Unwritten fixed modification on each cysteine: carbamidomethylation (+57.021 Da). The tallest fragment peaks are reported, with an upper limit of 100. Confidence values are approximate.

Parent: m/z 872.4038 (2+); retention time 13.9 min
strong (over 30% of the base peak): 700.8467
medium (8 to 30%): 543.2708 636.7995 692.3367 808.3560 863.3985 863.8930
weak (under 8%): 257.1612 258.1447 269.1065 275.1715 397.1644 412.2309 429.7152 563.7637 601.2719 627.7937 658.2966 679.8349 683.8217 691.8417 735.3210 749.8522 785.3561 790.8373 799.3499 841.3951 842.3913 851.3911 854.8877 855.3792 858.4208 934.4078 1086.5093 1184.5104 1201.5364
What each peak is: 275.17 y2 +QK; 412.23 y3 +H; 543.27 y4 +M; 658.30 y5 +D; 934.41 y7 +FE; 700.85 y11++; 1086.51 b11; 1201.54 b12 +D; 601.27 b12++; 735.32 b14++ +MH; 799.35 b15++ +Q; 257.16 y2-H2O; 258.14 y2-NH3; 691.84 y11-H2O++; 692.34 y11-NH3++; 749.85 y12-NH3++; 1184.51 b12-NH3; 790.84 b15-NH3++; 863.40 parent-H2O++; 863.89 parent-NH3++; 269.11 internal-MH; 397.16 internal-MHQ
Potential peptides:
1. GGGGDPGRRFEDMHQK (90%)
Formula: C71H110N26O24S
Explained intensity: 77%
Backbone bonds with an ion: 7 of 15
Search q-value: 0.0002
Order taken from the database: G1-D5, P6-R9, F10-E11

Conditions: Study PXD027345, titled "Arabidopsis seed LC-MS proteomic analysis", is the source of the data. Source organism: Arabidopsis thaliana. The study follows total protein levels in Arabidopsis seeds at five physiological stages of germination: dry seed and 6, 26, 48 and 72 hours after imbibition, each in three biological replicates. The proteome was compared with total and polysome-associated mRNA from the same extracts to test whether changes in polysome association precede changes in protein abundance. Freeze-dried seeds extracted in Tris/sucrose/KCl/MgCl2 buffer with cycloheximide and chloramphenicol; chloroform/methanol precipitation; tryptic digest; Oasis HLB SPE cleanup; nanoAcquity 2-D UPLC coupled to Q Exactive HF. The sample: strain: Columbia-0; material: germinating seeds; genotype: wild type; extract: total protein, chloroform/methanol precipitation, tryptic digest. The proteins underwent trypsin digestion. The instrument in this experiment was Q Exactive HF; ions were fragmented by HCD.